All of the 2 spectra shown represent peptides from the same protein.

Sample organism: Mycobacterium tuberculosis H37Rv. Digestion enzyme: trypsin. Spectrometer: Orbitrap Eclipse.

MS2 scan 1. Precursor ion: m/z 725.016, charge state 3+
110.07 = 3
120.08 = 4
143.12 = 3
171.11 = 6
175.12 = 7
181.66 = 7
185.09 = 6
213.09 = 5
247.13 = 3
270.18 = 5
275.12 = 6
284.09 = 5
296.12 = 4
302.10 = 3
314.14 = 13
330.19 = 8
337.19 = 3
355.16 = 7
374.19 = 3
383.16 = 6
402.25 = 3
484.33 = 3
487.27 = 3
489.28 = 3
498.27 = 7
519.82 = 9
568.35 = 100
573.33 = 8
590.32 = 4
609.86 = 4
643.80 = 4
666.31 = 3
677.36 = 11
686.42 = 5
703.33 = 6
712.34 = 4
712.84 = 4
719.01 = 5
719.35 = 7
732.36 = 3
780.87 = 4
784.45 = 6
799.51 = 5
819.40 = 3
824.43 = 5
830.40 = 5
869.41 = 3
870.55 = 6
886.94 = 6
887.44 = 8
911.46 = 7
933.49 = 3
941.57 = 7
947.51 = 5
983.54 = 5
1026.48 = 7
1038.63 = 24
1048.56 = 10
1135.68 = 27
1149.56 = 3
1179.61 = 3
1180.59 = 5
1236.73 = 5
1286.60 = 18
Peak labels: imm H (110.07), imm F (120.08), y1 (175.12), b3-H2O (284.09), b3 (302.10), int. VHH (374.19), b4-H2O (383.16), y3 (402.25), y4 (489.28), y5 (590.32), y11(2+) (643.80), b12-H2O(2+) (666.31), y6 (677.36), y12-H2O(2+) (703.33), y12(2+) (712.34), y12(2+)+i (712.84), p-H2O(3+) (719.01), p-NH3(3+) (719.35), b7-H2O (732.36), y13(2+) (780.87), y7 (824.43), y14(2+) (830.40), b8-H2O (869.41), y15(2+) (886.94), b8 (887.44), y8 (911.46), y9 (1026.48), y11 (1286.60)
Plausible peptides:
* EGDVLVHHPYDSFSTSVQR (very high)
Probable second peptide in the scan: DPTPPAALLGLVER, charge 2, m/z 724.91; its peaks: b2 (213.09), b3 (314.14), y5 (573.33), y6 (686.42), y7 (799.51), y8 (870.55), y9 (941.57), y10 (1038.63), y11 (1135.68), y12 (1236.73)

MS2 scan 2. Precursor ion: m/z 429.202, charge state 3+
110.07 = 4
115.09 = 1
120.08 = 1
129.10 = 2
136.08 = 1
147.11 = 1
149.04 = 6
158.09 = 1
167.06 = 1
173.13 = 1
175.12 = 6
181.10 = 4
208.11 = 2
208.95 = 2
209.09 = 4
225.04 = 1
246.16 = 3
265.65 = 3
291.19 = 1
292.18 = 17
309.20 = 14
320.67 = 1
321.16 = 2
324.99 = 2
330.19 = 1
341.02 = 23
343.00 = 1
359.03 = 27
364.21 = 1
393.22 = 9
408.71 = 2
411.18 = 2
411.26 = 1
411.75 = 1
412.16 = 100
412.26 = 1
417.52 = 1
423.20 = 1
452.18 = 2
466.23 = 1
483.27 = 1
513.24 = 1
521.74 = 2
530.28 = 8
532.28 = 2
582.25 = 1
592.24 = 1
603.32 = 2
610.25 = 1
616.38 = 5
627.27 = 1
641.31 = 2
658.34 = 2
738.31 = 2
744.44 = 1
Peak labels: imm H (110.07), imm F (120.08), y1-NH3 (158.09), y1 (175.12), b2-H2O (208.11), b2-NH3 (209.09), y2 (246.16), y4(2+) (265.65), y5-NH3(2+) (321.16), y3 (393.22), y7(2+) (408.71), p-H2O(3+) (423.20), b4-H2O (452.18), y8(2+) (466.23), y9-H2O(2+) (521.74), y4 (530.28), b6-H2O (610.25), y5-NH3 (641.31), y5 (658.34), b7-H2O (738.31)
Plausible peptides:
* QPEDGTQHFAR (very high)

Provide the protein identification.
Polyphosphate kinase (ppk, P9WHV9).

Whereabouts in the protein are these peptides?
QPEDGTQHFAR (211-221), EGDVLVHHPYDSFSTSVQR (393-411).

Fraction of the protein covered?
4% (30 of 742 residues).